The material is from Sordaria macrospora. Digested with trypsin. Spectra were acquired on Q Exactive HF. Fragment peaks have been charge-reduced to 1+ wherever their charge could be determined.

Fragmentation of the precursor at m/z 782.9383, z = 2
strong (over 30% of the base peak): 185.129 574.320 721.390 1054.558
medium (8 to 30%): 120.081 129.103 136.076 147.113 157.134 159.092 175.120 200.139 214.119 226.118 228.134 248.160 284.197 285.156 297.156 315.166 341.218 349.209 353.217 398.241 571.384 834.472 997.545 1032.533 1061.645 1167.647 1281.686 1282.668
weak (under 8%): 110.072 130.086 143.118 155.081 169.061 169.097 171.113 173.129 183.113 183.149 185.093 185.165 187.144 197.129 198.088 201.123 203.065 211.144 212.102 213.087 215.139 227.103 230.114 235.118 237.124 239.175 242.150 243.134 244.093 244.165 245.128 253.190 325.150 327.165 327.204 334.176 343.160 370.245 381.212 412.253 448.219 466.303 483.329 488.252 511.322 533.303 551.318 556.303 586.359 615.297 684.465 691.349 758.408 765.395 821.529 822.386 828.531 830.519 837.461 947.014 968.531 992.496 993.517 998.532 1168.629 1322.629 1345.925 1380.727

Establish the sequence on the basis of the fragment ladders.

Given a precursor m/z of 782.9383 and a charge of 2+, the neutral mass equals 1563.862 Da.

y ions: C-terminus first, starting mass water plus a proton (19.018):
y1 147.113: +128.095 = K
y2 248.160: +101.047 = T
y3 349.209: +101.049 = T
y5 574.320: +225.111 = tentatively P + Q, order unknown
y6 721.390: +147.070 = F
y7 834.472: +113.082 = L/I
y8 997.545: +163.073 = Y
y9 1054.558: +57.013 = G
y10 1167.647: +113.089 = L/I
y11 1281.686: +114.039 = N
Spacing between the final y ion and MH+: 283.18 = a gap, not read here

The b ladder begins at 1.007 (a proton) and is read from the N-terminus:
b2 185.129: +184.122 = tentatively A + L/I, order unknown
b3 284.197: +99.068 = V
b4 398.241: +114.044 = N
b5 511.322: +113.081 = L/I

Together the steps give <184.122>VNLGYLF<225.111>TTK, with each open stretch written as its mass. Read L as L or I.

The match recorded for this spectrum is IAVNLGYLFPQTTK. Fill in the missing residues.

184.122 = IA (calculated 184.121)
225.111 = PQ (calculated 225.111)
Peptide mass: 1563.866 Da (calculated).

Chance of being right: 0.99
Interpreted peaks:
147.113,y(1) +K
248.160,y(2) +T
349.209,y(3) +T
574.320,y(5) +PQ
721.390,y(6) +F
834.472,y(7) +L
997.545,y(8) +Y
1054.558,y(9) +G
1167.647,y(10) +L
1281.686,y(11) +N
185.129,b(2) +IA
284.197,b(3) +V
398.241,b(4) +N
511.322,b(5) +L
129.103,y(1)-H2O
130.086,y(1)-NH3
381.212,b(4)-NH3
551.318,b(6)-NH3
157.134,a(2)
370.245,a(4)
483.329,a(5)
143.118,internal-AV-CO
171.113,internal-AV
200.139,internal-NL-CO
212.102,internal-QT-H2O
214.119,internal-VN
226.118,internal-PQ
228.134,internal-NL
230.114,internal-QT
245.128,internal-FP
285.156,internal-AVN
327.165,internal-PQT
327.204,internal-VNL
334.176,internal-LGY
448.219,internal-NLGY
120.081,imm(F)
136.076,imm(Y)